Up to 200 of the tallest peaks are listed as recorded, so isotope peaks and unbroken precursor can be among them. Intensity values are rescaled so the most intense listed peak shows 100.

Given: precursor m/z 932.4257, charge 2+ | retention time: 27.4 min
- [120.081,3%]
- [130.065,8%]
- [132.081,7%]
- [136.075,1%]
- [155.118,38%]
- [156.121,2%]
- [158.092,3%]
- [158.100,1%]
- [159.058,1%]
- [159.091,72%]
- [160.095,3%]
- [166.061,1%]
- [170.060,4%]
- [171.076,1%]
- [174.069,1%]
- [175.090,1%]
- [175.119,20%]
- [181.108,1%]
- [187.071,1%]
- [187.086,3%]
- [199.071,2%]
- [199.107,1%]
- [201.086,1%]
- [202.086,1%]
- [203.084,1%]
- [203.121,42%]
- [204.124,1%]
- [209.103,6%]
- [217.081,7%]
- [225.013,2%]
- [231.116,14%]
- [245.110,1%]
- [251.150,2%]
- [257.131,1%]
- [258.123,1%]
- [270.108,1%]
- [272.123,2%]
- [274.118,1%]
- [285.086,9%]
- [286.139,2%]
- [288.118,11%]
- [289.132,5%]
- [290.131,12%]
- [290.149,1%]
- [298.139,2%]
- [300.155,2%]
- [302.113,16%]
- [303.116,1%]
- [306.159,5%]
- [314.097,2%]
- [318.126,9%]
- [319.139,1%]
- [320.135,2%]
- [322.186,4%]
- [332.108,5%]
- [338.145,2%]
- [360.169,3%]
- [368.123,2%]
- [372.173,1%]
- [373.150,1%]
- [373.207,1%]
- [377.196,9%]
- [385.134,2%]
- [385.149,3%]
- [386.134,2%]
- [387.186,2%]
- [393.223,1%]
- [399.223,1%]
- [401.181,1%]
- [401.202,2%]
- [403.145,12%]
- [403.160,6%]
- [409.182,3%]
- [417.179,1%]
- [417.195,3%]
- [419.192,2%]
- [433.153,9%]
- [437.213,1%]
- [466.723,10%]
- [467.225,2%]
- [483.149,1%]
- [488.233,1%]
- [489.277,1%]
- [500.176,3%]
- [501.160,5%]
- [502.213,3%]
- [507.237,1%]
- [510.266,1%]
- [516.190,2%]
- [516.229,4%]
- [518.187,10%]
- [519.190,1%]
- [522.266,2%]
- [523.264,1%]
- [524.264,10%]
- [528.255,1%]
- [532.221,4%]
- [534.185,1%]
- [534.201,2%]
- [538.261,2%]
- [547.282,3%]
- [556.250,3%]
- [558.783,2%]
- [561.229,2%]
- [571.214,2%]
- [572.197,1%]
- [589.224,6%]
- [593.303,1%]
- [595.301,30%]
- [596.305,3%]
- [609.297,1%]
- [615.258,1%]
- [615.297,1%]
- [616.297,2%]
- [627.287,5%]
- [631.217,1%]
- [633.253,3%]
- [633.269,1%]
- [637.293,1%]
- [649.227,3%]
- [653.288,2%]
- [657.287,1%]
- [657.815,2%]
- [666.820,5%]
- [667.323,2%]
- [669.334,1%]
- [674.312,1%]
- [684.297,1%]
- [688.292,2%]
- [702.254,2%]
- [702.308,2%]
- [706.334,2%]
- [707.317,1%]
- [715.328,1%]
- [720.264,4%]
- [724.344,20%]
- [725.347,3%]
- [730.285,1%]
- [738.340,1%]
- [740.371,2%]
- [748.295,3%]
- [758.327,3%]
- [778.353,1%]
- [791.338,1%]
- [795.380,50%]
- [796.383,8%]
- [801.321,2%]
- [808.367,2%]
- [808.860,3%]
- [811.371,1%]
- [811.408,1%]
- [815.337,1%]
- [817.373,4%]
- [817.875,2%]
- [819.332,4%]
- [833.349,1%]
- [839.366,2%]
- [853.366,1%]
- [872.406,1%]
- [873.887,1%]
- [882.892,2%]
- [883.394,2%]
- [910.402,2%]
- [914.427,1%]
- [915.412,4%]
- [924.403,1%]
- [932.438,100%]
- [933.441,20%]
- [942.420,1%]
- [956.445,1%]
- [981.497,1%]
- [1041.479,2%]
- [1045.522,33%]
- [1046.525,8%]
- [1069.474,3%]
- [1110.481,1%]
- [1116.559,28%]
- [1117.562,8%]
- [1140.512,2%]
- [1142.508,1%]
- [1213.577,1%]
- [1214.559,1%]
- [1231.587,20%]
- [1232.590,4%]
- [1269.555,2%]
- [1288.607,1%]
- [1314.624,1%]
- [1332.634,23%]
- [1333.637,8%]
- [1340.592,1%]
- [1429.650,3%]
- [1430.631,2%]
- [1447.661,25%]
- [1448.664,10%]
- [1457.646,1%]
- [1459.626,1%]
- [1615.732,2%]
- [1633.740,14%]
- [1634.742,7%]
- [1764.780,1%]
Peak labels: y1+ = 175.119 | y2+ = 306.159 | y3+ = 377.196 | y4+ = 524.264 | y5+ = 595.301 | y6+ = 724.344 | y7+ = 795.380 | y8++ = 466.723 | y9+ = 1045.522 | y10+ = 1116.559 | y10++ = 558.783 | y11+ = 1231.587 | y11++ = 616.297 | y12+ = 1332.634 | y12++ = 666.820 | y13+ = 1447.661 | y14+ = 1633.740 | y14++ = 817.373 | y15+ = 1764.780 | y15++ = 882.892 | b2+ = 231.116 | b3+ = 417.195 | b4+ = 532.221 | b5+ = 633.269 | b6+ = 748.295 | b7+ = 819.332 | b9+ = 1069.474 | b10+ = 1140.512 | b11+ = 1269.555 | b12+ = 1340.592 | y1-NH3+ = 158.092 | y2-NH3+ = 289.132 | y3-NH3+ = 360.169 | y4-NH3+ = 507.237 | y6-H2O+ = 706.334 | y6-NH3+ = 707.317 | y7-NH3+ = 778.353 | y8-H2O+ = 914.427 | y8-NH3+ = 915.412 | y11-H2O+ = 1213.577 | y11-NH3+ = 1214.559 | y12-H2O+ = 1314.624 | y12-H2O++ = 657.815 | y13-H2O+ = 1429.650 | y13-NH3+ = 1430.631 | y13-H2O++ = 715.328 | y14-H2O+ = 1615.732 | y14-H2O++ = 808.367 | y14-NH3++ = 808.860 | y15-H2O++ = 873.887 | b5-H2O+ = 615.258 | b6-H2O+ = 730.285 | b7-H2O+ = 801.321 | a2+ = 203.121 | a7+ = 791.338 | a9+ = 1041.479 | AM-CO internal = 175.090 | HA-CO internal = 181.108 | DA internal = 187.071 | DT-H2O internal = 199.071 | AE internal = 201.086 | AM internal = 203.084 | HA internal = 209.103 | DT internal = 217.081 | IH internal = 251.150 | TDA-H2O internal = 270.108 | AEA internal = 272.123 | WD-CO internal = 274.118 | TDA internal = 288.118 | MW-CO internal = 290.131 | AFA internal = 290.149 | DAI internal = 300.155 | WD internal = 302.113 | DTD-H2O internal = 314.097 | MW internal = 318.126 | HAE-H2O internal = 320.135 | AIH internal = 322.186 | DTD internal = 332.108 | HAE internal = 338.145 | WDT-H2O internal = 385.149 | AIHA internal = 393.223 | TDAI internal = 401.202 | DTDA internal = 403.145 | WDT internal = 403.160 | HAEA internal = 409.182 | AEAF internal = 419.192 | MWD internal = 433.153 | DAIH internal = 437.213 | WDTD internal = 518.187 | MWDT internal = 534.201 | Imm-F = 120.081 | Imm-W = 159.091 | Imm-W isotope = 160.095 | a2+ isotope = 204.124 | WD internal isotope = 303.116 | y8++ isotope = 467.225 | WDTD internal isotope = 519.190 | y5+ isotope = 596.305 | y12++ isotope = 667.323 | y6+ isotope = 725.347 | y7+ isotope = 796.383 | y14++ isotope = 817.875 | y15++ isotope = 883.394 | y9+ isotope = 1046.525 | y10+ isotope = 1117.562 | y11+ isotope = 1232.590 | y12+ isotope = 1333.637 | y13+ isotope = 1448.664 | y14+ isotope = 1634.742
Potential peptides: {"VMWDTDAIHAEAFAMR": "very high, 99%"}
Modified residues: none | Calculated mass: 1862.8444 Da | Backbone bonds with an ion: 15 of 15 | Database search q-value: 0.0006 | Order not fixed by the main ion series: none

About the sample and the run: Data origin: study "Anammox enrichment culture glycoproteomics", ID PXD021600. The study covers Candidatus Kuenenia stuttgartensis and Candidatus Brocadia sapporoensis. Sample conditions: material: enrichment culture biomass. Protease used: trypsin. Run on Q Exactive, fragmented with HCD.